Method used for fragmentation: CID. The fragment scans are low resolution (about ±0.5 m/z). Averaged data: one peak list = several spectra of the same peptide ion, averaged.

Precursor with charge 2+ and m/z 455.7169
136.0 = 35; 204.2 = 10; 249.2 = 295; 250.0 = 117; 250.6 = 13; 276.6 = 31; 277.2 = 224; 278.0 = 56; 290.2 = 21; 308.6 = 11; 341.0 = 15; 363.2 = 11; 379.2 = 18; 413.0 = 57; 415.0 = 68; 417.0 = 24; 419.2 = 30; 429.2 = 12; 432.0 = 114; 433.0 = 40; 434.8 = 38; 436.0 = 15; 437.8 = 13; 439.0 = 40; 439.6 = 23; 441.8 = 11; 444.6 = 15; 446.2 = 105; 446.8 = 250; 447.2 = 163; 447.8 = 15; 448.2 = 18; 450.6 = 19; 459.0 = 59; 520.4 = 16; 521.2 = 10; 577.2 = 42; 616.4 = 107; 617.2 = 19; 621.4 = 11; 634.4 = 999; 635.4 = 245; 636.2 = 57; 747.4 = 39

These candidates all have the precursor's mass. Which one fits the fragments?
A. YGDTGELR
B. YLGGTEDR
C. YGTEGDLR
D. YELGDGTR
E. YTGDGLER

B, sequence YLGGTEDR. The number of matched b and y ions is 2 for A, 8 for B, 1 for C, 4 for D and 2 for E.

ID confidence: confident
Fragment ions:
634.4: y6
249.2: a2
446.8: prec-H2O^2
635.4: y6+i
277.2: b2
577.2: y5
747.4: y7
419.2: y3
290.2: y2